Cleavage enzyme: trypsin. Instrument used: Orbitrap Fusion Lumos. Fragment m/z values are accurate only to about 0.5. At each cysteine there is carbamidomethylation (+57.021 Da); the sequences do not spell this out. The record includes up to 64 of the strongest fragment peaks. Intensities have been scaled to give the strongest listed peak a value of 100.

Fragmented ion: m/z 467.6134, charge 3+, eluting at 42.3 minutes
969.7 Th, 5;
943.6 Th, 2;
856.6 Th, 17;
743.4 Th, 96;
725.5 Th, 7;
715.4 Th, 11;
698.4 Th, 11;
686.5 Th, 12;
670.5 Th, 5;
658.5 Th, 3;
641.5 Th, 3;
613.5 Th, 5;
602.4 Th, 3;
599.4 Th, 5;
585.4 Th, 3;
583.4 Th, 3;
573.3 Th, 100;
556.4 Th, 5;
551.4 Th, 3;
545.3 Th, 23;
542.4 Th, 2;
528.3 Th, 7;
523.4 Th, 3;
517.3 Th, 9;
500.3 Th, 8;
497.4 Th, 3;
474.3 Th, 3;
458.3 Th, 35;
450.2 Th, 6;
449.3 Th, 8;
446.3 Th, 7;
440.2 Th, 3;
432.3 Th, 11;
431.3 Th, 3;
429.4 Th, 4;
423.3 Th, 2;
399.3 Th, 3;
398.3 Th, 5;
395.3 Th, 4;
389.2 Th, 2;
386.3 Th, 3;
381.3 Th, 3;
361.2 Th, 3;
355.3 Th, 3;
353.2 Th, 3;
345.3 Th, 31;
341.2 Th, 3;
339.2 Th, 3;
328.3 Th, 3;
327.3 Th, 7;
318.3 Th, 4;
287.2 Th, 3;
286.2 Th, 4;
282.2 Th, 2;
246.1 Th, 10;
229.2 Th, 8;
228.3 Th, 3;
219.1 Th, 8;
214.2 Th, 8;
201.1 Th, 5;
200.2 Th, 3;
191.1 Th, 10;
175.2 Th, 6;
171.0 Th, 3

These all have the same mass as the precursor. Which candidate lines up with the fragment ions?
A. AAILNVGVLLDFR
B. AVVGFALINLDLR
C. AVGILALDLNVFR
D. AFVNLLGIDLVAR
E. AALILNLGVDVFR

AFVNLLGIDLVAR, listed as D. The number of matched b and y ions is 4 for A, 8 for B, 5 for C, 19 for D and 3 for E.

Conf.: very high, 99%
Annotation: y1 at 175.2, y2 at 246.1, y3 at 345.3, y4 at 458.3, y5 at 573.3, y6 at 686.5, y7 at 743.4, y8 at 856.6, y9 at 969.7, y10^2+ at 542.4, b2 at 219.1, b3 at 318.3, b4 at 432.3, b5 at 545.3, b6 at 658.5, b7 at 715.4, b9 at 943.6, y3-H2O at 327.3, y7-H2O at 725.5, b2-H2O at 201.1, b5-NH3 at 528.3, b7-NH3 at 698.4, a2 at 191.1, a5 at 517.3